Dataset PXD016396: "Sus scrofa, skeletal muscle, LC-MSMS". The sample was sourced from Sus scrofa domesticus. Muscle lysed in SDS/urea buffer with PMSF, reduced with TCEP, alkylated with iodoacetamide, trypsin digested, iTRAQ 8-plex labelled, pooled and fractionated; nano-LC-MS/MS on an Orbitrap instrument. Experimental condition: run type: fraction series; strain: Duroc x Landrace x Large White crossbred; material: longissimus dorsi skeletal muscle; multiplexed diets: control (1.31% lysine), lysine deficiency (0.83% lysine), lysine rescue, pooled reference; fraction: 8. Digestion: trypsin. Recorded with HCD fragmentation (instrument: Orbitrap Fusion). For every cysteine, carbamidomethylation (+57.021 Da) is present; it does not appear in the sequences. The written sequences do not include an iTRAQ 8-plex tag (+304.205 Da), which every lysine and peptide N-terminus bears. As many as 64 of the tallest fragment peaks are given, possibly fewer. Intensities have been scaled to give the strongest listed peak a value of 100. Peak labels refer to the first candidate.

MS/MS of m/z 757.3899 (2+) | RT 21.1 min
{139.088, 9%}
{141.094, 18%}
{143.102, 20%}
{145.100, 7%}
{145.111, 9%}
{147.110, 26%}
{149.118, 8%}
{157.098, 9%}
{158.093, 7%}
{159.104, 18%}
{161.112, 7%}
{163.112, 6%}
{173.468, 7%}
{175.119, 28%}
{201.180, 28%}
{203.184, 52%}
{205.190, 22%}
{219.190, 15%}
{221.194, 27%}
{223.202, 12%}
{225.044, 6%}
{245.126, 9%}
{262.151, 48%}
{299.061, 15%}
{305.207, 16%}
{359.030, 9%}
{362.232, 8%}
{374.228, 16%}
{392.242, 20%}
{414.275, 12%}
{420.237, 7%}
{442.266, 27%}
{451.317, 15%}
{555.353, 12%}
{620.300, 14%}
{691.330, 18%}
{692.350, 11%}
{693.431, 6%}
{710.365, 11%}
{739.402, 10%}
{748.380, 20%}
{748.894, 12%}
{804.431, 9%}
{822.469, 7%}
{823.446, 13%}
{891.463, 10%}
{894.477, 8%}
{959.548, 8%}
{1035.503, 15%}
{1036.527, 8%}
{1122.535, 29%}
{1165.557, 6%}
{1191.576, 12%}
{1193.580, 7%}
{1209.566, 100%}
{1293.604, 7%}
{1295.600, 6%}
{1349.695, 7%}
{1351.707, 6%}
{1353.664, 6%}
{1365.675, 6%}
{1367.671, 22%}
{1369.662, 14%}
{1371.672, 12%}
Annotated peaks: 175.119 = y1 | 262.151 = y2 | 620.300 = y6 | 691.330 = y7 | 804.431 = y8 | 891.463 = y9 | 1035.503 = y11 | 1122.535 = y12 | 392.242 = b1 | 710.365 = b5 | 823.446 = b6 | 894.477 = b7 | 158.093 = y1-NH3 | 245.126 = y2-NH3 | 692.350 = b5-H2O | 748.380 = parent-H2O++
Candidate sequences:
* SSGSSLAGTAESR [near certain]
Chemical formula: C53[13C]7H104N19[15N]O25 | Theoretical neutral mass: 1512.7687 Da | Bond coverage: 8 of 12 | Measured neutral mass: 1512.765 Da | Order not fixed by the main ion series: G3-S4, G8-E11